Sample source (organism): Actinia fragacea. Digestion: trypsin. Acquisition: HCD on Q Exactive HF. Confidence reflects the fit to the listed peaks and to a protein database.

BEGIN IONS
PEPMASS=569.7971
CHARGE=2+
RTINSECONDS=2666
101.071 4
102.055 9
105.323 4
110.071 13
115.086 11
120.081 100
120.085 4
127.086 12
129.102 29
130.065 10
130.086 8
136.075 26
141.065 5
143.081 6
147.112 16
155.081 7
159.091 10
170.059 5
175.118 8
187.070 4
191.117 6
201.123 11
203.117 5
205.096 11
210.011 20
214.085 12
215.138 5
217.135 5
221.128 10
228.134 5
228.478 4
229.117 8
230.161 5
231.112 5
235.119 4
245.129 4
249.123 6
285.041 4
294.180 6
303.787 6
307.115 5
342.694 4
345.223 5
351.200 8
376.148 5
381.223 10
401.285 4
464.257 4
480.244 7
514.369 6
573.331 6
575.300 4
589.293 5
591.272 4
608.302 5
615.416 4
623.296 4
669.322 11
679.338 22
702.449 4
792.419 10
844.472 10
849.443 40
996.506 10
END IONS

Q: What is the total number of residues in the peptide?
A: 11 residues.

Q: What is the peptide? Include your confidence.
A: AAFGLAQEGFK (0.99)

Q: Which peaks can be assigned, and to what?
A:
ion	m/z
Q immonium	101.071
E immonium	102.055
a2	115.086
F immonium	120.081
y1-H2O	129.102
y1-NH3	130.086
b2	143.081
y1	147.112
internal-EG	187.070
internal-FG	205.096
y2	294.180
y3	351.200
y4	480.244
y5-NH3	591.272
y5	608.302
y6	679.338
y7	792.419
y8	849.443
y9	996.506